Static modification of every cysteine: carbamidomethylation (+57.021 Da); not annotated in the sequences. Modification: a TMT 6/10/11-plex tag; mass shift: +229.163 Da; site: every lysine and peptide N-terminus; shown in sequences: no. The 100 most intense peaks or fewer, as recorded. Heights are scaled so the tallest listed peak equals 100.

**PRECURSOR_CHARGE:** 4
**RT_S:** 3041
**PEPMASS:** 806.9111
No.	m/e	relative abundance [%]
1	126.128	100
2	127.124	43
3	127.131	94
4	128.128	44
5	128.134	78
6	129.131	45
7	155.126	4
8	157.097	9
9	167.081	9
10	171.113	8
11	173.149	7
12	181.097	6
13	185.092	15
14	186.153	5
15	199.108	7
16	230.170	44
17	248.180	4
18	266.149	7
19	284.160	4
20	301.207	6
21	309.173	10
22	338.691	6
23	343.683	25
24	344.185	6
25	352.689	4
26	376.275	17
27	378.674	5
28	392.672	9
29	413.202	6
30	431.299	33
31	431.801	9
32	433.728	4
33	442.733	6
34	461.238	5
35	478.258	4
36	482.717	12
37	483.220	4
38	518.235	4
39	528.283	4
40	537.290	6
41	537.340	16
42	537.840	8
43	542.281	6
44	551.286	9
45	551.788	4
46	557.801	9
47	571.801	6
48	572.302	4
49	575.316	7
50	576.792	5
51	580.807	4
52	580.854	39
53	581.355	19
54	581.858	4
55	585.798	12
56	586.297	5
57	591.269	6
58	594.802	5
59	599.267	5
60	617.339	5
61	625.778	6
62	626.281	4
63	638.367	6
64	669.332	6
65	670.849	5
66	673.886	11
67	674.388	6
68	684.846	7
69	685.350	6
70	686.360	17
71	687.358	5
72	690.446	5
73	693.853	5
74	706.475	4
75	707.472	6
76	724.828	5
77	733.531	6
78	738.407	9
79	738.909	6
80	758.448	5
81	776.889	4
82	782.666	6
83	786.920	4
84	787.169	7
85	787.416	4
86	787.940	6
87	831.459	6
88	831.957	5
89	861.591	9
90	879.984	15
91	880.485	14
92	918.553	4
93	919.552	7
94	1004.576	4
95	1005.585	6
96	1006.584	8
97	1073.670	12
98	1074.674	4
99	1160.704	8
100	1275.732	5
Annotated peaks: 376.275 [y1 +K], 733.531 [y2 +K], 861.591 [y3 +Q], 431.299 [y3++], 1073.670 [y5 +PD], 537.340 [y5++], 1160.704 [y6 +S], 580.854 [y6++], 1275.732 [y7 +D], 638.367 [y7++], 673.886 [y8++ +A], 738.407 [y9++ +E], 787.940 [y10++ +V], 831.459 [y11++ +S], 879.984 [y12++ +P], 301.207 [b1 +A], 461.238 [b2 +C], 617.339 [b3 +R], 309.173 [b3++], 392.672 [b4++ +S(+79.97)], 591.269 [b8++], 686.360 [b4-H3PO4], 343.683 [b4-H3PO4++], 442.733 [b6-H3PO4++], 482.717 [b6-H2O++], 518.235 [b7-H2O++], 542.281 [b8-H3PO4++], 585.798 [b9-H3PO4++], 625.778 [b9-H2O++], 684.846 [b11-H3PO4++], 724.828 [b11-H2O++], 776.889 [b13-H3PO4++], 157.097 [internal SP-CO], 167.081 [internal SP-H2O], 171.113 [internal PT-CO], 181.097 [internal PT-H2O], 185.092 [internal SP], 199.108 [internal PT], 266.149 [internal PSV-H2O], 284.160 [internal PSV], 413.202 [internal PSVE], 599.267 [internal PSVEAD], 230.170 [intact tag], 126.128 [reporter ion], 127.124 [reporter ion], 127.131 [reporter ion], 128.128 [reporter ion], 128.134 [reporter ion], 129.131 [reporter ion], 344.185 [b4-H3PO4++ M+1], 431.801 [y3++ M+1], 483.220 [b6-H2O++ M+1], 537.840 [y5++ M+1], 581.355 [y6++ M+1], 581.858 [y6++ M+2], 586.297 [b9-H3PO4++ M+1], 626.281 [b9-H2O++ M+1], 674.388 [y8++ M+1], 685.350 [b11-H3PO4++ M+1], 687.358 [b4-H3PO4 M+1], 738.909 [y9++ M+1], 831.957 [y11++ M+1], 880.485 [y12++ M+1], 1074.674 [y5 M+1]
Possible peptides:
  ACRS(+79.97)PTAQSPTPSVEADSPDQKK - confident
Mods: phosphorylation on S4 | Calculated monoisotopic mass: 3223.6153 Da | Precursor mass error: +0.0 ppm | Intensity explained: 83% | Backbone bonds with an ion: 16 of 22 | Protein: GRAM domain-containing protein 2B (GRAMD2B, Q96HH9) | Protein positions: 41-63 | Taxon: Homo sapiens

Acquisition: The analysed material came from Homo sapiens. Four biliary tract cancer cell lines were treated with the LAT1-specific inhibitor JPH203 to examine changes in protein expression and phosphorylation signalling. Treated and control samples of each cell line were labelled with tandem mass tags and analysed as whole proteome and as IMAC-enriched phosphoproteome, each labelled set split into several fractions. Experimental condition: strain: HuCCT1; material: biliary tract cancer cells; extract: IMAC phosphopeptide enrichment. The digestion used trypsin. Acquisition instrument: Q Exactive.